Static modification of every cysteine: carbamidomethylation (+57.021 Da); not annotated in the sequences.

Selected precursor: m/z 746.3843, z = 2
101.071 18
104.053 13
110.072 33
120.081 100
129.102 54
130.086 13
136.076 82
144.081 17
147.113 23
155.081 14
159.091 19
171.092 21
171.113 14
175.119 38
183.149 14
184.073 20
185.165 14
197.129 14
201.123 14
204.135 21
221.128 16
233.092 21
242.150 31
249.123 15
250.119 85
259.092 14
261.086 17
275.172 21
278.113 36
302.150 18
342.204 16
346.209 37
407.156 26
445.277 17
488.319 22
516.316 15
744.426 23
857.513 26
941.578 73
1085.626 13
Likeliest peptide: NYEEVIEVAVAAGK - very high, 99%
Elemental formula: C66H106N16O23
Share of listed intensity explained: 53%
Bonds covered: 10 of 13
Protein match: Clathrin heavy chain (NCU02510, Q7SHV2)
Location: 1144-1157
Residues whose order the peaks leave open: N1-Y2, E4-V5, E7-V8
Marked peaks:
* 147.113 = y_1+
* 204.135 = y_2+
* 275.172 = y_3+
* 346.209 = y_4+
* 445.277 = y_5+
* 516.316 = y_6+
* 744.426 = y_8+
* 857.513 = y_9+
* 1085.626 = y_11+
* 278.113 = b_2+
* 407.156 = b_3+
* 129.102 = y_1-H2O+
* 130.086 = y_1-NH3+
* 261.086 = b_2-NH3+
* 250.119 = a_2+
* 171.113 = internal VA
* 242.150 = internal AVA
* 259.092 = internal EE
* 342.204 = internal EVI
* 136.076 = immonium Y

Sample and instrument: The material is from Neurospora crassa. Sample conditions: strain: FGSC 2489; genotype: wild type; medium: Vogel's salts, pre-grown on 2% sucrose; treatment: glucomannodextrins; dose: 2 mM; time: 2 minute. Proteins were proteolysed with trypsin. The instrument was Q Exactive.